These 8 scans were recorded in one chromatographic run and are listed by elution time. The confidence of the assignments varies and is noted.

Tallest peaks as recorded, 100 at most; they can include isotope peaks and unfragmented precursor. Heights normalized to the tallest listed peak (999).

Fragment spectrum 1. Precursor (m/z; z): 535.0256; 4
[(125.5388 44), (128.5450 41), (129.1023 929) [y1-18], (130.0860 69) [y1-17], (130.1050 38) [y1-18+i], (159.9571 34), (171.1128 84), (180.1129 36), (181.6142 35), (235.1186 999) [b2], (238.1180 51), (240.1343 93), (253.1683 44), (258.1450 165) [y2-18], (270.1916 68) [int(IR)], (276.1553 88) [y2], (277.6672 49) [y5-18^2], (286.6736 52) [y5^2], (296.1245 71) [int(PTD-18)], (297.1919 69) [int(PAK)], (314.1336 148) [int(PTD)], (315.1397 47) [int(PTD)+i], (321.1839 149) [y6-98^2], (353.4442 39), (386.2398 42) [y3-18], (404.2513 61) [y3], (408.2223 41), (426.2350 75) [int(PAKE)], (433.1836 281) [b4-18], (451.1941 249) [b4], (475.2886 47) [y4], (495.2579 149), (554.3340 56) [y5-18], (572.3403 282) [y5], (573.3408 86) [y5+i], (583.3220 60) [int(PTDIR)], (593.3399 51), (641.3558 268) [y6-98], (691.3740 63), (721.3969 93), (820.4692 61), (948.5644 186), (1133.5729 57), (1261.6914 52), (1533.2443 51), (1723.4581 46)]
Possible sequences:
1. HPTDIRPPEQVKS[Phospho]PAKEK, fairly confident, 90%
Cleavages seen: 6 of 17; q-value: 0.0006

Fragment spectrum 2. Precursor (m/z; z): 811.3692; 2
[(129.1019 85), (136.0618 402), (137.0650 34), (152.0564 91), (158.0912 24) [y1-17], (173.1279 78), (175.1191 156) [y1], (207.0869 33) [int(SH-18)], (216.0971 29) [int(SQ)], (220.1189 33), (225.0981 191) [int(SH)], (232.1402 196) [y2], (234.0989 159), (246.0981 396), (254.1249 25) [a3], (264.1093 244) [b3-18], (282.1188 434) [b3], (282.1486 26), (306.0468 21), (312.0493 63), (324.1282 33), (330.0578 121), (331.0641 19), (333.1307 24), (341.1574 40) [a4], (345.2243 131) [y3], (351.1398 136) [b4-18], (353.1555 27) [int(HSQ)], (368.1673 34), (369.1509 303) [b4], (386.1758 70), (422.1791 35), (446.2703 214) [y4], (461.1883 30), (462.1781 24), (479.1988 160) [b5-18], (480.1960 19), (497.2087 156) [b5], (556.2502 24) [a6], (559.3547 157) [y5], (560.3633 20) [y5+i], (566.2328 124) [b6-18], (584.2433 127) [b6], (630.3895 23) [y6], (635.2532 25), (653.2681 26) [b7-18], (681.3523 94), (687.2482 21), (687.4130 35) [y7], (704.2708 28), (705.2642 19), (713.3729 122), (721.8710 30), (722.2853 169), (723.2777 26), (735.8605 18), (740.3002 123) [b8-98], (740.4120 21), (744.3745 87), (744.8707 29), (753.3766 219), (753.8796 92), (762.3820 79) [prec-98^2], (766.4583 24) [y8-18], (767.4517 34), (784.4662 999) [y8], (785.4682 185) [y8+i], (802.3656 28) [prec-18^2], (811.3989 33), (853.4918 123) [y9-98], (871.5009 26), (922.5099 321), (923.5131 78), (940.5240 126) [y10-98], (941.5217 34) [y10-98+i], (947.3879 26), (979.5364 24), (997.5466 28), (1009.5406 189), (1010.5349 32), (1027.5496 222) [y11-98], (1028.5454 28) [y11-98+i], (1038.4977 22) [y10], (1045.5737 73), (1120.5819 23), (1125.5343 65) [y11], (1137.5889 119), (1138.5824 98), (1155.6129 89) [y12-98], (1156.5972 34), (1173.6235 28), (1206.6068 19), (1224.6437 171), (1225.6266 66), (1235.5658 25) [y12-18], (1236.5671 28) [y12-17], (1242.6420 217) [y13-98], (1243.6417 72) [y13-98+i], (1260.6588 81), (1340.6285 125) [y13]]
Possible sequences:
1. GSHSQSSS[Phospho]PGALTLGR, leaning, 80%
2. GSHSQSS[Phospho]SPGALTLGR, doubtful, 15%

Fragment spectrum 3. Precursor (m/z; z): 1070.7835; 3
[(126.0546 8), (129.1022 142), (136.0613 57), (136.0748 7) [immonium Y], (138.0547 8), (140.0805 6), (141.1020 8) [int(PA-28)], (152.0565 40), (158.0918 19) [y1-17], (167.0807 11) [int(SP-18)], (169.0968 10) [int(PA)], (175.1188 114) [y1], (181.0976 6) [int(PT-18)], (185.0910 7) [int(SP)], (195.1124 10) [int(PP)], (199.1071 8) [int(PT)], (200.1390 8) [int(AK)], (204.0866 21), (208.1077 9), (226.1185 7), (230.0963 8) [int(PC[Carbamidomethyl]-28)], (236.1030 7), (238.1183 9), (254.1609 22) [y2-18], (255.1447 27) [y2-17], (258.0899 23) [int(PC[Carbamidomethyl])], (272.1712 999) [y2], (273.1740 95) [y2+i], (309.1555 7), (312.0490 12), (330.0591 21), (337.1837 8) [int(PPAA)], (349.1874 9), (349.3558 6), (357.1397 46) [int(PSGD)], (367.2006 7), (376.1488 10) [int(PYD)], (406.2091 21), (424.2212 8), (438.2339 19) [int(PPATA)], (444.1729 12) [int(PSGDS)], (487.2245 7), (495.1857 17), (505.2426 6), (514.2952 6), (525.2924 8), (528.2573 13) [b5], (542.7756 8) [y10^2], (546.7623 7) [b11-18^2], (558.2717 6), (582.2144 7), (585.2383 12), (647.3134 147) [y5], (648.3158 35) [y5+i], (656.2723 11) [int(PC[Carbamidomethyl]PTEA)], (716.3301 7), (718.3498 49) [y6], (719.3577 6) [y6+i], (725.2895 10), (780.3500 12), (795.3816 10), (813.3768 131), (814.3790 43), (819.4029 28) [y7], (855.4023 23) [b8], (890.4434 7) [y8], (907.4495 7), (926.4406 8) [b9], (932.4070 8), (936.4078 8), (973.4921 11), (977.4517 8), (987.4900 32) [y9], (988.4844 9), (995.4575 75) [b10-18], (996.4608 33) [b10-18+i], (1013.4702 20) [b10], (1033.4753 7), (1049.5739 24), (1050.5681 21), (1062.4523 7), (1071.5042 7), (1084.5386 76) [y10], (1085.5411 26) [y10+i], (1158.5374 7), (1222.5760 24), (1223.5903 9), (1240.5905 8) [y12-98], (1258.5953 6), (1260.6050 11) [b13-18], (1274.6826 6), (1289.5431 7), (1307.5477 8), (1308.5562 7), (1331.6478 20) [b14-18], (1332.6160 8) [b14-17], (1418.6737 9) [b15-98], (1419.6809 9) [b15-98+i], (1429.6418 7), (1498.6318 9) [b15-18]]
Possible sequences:
1. AAKPC[Carbamidomethyl]PTEASPPAAS[Phospho]PSGDSS[Phospho]PPATAPYDPR, doubtful, 25%
2. AAKPC[Carbamidomethyl]PTEAS[Phospho]PPAASPSGDSS[Phospho]PPATAPYDPR, doubtful, 20%
3. AAKPC[Carbamidomethyl]PTEAS[Phospho]PPAAS[Phospho]PSGDSSPPATAPYDPR, doubtful, 10%
4. AAKPC[Carbamidomethyl]PTEASPPAAS[Phospho]PSGDS[Phospho]SPPATAPYDPR, doubtful, 5%
5. something else, tentative, 40%

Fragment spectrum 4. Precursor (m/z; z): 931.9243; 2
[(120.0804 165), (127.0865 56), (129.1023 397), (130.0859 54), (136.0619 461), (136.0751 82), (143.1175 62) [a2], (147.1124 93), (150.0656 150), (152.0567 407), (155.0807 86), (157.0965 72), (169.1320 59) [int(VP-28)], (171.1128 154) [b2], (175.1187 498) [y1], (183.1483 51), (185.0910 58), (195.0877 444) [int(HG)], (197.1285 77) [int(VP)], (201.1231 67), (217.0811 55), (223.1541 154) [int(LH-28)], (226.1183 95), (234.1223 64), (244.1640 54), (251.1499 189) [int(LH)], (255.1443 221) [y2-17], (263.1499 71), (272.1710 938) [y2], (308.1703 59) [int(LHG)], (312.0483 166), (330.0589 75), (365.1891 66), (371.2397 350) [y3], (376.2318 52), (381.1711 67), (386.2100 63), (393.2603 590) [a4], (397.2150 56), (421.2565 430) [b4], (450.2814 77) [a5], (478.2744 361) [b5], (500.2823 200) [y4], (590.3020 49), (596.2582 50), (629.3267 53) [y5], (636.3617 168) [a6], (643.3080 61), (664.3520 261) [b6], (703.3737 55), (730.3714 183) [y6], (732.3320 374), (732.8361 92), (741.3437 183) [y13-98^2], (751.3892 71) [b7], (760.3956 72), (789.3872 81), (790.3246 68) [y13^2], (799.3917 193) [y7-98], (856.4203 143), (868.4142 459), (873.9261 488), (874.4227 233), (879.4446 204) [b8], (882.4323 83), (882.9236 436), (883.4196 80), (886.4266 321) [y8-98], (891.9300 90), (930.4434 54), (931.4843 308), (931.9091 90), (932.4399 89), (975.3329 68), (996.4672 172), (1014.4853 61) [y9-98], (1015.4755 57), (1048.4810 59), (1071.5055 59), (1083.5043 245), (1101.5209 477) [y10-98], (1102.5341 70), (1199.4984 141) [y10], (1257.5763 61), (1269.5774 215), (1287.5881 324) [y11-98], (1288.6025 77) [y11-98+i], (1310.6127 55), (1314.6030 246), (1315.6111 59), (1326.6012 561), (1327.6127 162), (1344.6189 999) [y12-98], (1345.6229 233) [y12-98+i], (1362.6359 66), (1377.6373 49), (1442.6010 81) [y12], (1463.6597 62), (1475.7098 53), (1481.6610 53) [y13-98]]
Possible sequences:
1. GLLHGWSQSS[Phospho]TEEVPR, leaning, 80%
2. GLLHGWSQS[Phospho]STEEVPR, doubtful, 15%

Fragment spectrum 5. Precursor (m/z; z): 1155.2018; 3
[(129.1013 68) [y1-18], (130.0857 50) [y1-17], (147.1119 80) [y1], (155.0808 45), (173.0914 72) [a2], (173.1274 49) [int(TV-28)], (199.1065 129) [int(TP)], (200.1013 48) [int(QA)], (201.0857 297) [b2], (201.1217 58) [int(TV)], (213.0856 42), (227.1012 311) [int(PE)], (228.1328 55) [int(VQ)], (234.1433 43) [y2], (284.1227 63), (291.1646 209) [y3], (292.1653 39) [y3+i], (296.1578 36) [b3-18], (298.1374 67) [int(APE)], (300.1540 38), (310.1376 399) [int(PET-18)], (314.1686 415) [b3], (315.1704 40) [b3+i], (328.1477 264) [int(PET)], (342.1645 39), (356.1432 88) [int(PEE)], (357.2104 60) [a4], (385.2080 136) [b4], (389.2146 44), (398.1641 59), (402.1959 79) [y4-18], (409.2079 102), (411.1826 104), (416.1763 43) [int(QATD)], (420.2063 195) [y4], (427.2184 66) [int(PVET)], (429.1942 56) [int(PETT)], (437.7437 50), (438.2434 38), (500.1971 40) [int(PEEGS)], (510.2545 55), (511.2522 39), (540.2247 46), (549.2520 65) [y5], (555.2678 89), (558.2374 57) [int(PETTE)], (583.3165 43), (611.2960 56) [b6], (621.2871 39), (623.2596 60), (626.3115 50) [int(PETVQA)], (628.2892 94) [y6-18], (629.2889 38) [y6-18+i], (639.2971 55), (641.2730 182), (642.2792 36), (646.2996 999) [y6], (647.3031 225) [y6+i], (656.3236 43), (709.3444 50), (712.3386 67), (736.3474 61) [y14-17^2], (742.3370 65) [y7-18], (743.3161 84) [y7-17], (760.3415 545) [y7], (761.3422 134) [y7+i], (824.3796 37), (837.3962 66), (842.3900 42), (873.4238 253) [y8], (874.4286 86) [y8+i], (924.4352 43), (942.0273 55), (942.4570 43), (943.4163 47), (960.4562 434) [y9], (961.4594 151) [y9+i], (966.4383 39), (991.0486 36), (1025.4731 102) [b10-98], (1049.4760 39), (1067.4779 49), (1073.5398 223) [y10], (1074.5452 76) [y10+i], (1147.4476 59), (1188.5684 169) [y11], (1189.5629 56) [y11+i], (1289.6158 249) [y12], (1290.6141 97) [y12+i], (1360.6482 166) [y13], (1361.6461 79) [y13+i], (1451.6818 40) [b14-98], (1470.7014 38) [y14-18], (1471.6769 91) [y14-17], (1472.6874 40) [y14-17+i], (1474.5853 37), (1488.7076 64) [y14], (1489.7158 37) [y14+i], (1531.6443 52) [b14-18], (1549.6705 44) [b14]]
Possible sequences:
1. AELAPETTET[Phospho]PVETPETVQATDLSLNPEEGSK, leaning, 65%
2. AELAPETT[Phospho]ETPVETPETVQATDLSLNPEEGSK, doubtful, 20%
3. AELAPETTETPVET[Phospho]PETVQATDLSLNPEEGSK, doubtful, 10%

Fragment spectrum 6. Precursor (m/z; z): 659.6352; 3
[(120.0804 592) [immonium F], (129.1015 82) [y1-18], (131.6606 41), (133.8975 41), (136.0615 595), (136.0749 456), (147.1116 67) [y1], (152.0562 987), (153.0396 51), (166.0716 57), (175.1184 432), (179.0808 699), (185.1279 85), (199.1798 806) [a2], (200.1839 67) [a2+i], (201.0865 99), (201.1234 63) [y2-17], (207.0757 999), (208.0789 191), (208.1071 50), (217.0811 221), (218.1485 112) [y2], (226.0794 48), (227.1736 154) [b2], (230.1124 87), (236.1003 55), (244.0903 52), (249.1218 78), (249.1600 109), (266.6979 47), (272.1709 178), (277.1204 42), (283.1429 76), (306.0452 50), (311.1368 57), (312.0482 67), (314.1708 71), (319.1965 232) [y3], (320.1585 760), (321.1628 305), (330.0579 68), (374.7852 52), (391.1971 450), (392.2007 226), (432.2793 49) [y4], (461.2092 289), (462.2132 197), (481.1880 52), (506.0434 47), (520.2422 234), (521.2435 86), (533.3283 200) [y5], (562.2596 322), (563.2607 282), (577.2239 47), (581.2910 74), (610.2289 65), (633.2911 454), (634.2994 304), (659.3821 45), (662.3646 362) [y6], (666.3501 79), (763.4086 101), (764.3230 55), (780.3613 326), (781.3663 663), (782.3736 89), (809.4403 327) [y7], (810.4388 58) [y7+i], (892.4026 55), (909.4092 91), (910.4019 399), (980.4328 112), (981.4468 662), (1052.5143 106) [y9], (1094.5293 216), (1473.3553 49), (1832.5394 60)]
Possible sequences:
1. LISESS[Phospho]PMNEFETLTAK, tentative, 60%
2. LISES[Phospho]SPMNEFETLTAK, doubtful, 25%
3. LIS[Phospho]ESSPMNEFETLTAK, doubtful, 15%

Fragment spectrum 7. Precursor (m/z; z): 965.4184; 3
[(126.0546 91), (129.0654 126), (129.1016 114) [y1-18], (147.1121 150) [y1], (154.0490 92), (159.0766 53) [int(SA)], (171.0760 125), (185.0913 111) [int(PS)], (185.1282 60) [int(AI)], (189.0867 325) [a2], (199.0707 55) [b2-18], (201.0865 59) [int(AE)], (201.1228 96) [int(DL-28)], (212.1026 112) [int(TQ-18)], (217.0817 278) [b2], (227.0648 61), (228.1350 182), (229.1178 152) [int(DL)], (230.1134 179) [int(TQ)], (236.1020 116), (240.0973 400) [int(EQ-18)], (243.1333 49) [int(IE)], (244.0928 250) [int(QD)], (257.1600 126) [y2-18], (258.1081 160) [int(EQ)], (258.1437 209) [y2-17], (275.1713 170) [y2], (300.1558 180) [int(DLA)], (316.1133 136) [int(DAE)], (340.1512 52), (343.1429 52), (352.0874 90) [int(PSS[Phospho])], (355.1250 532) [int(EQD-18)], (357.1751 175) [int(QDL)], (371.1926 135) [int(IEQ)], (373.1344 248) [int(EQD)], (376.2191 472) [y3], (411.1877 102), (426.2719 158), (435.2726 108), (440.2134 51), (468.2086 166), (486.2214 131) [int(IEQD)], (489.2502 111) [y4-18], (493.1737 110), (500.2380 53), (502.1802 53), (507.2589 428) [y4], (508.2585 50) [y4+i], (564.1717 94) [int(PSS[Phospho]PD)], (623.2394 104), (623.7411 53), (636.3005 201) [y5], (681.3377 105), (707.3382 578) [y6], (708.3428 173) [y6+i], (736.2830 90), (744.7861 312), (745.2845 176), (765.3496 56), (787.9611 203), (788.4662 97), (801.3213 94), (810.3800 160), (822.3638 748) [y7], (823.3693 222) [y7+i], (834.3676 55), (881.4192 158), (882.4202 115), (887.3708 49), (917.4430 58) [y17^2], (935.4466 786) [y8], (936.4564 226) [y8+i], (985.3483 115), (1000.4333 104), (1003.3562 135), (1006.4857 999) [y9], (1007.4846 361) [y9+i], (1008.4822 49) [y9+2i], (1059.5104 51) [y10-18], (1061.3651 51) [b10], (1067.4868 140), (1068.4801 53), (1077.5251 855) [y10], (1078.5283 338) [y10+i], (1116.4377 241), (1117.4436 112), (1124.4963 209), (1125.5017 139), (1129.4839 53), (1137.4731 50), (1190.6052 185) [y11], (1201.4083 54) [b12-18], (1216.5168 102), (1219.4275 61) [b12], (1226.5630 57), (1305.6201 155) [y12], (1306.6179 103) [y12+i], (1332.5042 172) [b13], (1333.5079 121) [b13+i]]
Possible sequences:
1. SEPSS[Phospho]PDHGSSAIEQDLAALDAEMTQK, leaning, 75%
2. SEPS[Phospho]SPDHGSSAIEQDLAALDAEMTQK, doubtful, 15%
3. SEPSSPDHGS[Phospho]SAIEQDLAALDAEMTQK, doubtful, 5%

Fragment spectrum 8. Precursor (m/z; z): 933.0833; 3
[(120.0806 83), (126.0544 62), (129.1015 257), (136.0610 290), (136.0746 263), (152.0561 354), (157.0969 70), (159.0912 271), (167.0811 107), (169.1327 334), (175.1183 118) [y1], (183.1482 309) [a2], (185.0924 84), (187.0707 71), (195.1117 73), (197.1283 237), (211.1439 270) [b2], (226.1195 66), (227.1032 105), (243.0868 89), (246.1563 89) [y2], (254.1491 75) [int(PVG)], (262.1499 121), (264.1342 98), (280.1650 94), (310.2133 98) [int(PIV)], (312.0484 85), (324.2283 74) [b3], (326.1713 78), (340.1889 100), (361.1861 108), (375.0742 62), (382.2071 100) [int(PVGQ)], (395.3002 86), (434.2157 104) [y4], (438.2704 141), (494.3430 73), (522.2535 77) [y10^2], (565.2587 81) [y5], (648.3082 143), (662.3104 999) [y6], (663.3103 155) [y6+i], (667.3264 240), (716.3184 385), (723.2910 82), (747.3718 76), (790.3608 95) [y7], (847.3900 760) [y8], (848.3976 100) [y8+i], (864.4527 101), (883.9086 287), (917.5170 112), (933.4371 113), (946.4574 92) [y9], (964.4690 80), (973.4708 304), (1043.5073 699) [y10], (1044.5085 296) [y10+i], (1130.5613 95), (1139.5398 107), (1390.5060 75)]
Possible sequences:
1. IPIVAQNSEEES[Phospho]PLS[Phospho]PVGQPMGMAR, tentative, 45%
2. IPIVAQNS[Phospho]EEES[Phospho]PLSPVGQPMGMAR, tentative, 45%
3. IPIVAQNS[Phospho]EEESPLS[Phospho]PVGQPMGMAR, doubtful, 10%

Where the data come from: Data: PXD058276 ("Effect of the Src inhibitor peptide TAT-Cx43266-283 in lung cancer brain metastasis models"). The sample material stems from Mus musculus. Conditions of this sample: extract: phosphopeptides (titanium dioxide enrichment). Proteins were digested with trypsin. Which instrument? Q Exactive.